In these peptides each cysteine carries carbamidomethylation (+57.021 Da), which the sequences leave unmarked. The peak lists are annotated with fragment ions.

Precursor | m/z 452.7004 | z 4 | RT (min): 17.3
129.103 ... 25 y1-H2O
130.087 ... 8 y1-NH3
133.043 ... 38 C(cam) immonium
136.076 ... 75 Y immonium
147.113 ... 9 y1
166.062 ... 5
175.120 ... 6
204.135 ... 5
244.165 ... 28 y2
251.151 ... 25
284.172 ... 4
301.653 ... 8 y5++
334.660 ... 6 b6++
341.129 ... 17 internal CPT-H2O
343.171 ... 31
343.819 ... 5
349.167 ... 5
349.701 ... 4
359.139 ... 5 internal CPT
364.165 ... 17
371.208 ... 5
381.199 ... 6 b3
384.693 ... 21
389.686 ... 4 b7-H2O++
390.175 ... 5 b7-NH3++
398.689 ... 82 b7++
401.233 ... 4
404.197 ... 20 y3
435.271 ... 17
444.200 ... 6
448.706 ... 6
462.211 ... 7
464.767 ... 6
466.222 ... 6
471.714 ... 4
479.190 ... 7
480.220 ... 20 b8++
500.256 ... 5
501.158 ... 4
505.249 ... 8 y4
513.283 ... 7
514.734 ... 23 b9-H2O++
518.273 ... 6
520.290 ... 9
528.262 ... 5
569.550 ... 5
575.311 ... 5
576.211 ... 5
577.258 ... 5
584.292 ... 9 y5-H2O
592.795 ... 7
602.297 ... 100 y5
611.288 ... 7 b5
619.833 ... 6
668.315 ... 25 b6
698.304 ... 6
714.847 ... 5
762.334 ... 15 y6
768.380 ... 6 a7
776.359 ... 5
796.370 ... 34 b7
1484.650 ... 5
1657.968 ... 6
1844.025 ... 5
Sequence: RSHETGQYSCPTCPK
How sure: very high
Calculated mass: 1806.7778 Da
Precursor error: -2.9 ppm
Share of listed intensity explained: 66%
Protein match: Zinc finger protein 646 (ZNF646, O15015)
Protein positions: 1319-1333
Stretches of unproven order: R1-H3, E4-T5

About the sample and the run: The biological source of the sample is Homo sapiens. Conditions of this sample: strain: U2OS; treatment: hydroxyurea; time: 24 h; extract: His10-SUMO-2 conjugate purification (denaturing). Proteins were cut into peptides with trypsin. Fragmentation technique: HCD.